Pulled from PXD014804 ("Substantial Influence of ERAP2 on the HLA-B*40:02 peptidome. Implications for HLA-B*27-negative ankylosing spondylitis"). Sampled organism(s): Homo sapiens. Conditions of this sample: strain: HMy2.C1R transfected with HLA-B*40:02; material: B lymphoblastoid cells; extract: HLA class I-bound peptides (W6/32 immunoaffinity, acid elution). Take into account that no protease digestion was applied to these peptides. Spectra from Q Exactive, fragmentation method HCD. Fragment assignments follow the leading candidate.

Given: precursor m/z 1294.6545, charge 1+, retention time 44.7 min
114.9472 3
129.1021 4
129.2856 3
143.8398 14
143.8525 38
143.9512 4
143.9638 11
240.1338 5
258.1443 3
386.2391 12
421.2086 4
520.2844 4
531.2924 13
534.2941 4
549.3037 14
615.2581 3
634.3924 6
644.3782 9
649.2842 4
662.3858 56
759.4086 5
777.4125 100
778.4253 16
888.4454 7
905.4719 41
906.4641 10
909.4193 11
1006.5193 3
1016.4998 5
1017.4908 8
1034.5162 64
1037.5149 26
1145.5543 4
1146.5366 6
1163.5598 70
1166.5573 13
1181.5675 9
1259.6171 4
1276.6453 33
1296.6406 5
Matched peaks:
  909.4193 y7
  1037.5149 y8
  1166.5573 y9
  258.1443 b2
  386.2391 b3
  549.3037 b4
  662.3858 b5
  777.4125 b6
  905.4719 b7
  1034.5162 b8
  1163.5598 b9
  615.2581 y5-H2O
  644.3782 b5-H2O
  759.4086 b6-H2O
  888.4454 b7-NH3
  1016.4998 b8-H2O
  1017.4908 b8-NH3
  1145.5543 b9-H2O
  1146.5366 b9-NH3
  634.3924 a5
  1006.5193 a8
  1276.6453 parent-H2O
  421.2086 internal EKY
  534.2941 internal EKYI
Call: KEKYIDQEEL (0.99)
PTMs: none
Elemental formula: C57H91N13O21
Error: +1.5 ppm
Share of listed intensity explained: 78%
Bond coverage: 9 of 9
Observed mass: 1293.647 Da